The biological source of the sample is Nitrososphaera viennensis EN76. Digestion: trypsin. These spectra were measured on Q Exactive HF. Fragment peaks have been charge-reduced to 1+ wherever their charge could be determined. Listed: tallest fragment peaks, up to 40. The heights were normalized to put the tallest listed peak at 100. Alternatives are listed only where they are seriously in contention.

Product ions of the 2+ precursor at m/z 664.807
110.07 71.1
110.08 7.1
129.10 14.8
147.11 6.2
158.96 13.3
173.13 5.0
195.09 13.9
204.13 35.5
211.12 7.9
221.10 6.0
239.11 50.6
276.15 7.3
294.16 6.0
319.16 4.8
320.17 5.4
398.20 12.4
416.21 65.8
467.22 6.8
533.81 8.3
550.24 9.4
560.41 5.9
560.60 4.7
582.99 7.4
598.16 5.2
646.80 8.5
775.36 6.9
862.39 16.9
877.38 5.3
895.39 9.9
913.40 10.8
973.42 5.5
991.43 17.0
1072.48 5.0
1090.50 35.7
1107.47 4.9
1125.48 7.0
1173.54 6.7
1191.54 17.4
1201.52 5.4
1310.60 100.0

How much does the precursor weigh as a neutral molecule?
The m/z less the proton mass (1.00728), all multiplied by 2, is 1327.599 Da.

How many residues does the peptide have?
Residues: 14.

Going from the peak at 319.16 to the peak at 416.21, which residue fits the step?
Observed difference: 97.05. Matching residue: proline (P). Residue mass: 97.05.

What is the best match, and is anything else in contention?
HTVESGSGGTPDGK, high, 99%

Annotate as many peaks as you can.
[(110.07, "imm. H"), (416.21, "y4"), (239.11, "b2"), (1090.50, "y12"), (204.13, "y2"), (1191.54, "y13"), (991.43, "y11"), (862.39, "y10"), (129.10, "y1-H2O"), (398.20, "y4-H2O"), (913.40, "b10"), (895.39, "b10-H2O"), (211.12, "a2"), (1125.48, "b12"), (775.36, "y9"), (467.22, "b4"), (1173.54, "y13-H2O"), (147.11, "y1"), (221.10, "b2-H2O"), (973.42, "y11-H2O"), (320.17, "b3-H2O"), (1072.48, "y12-H2O"), (1107.47, "b12-H2O"), (319.16, "y3")]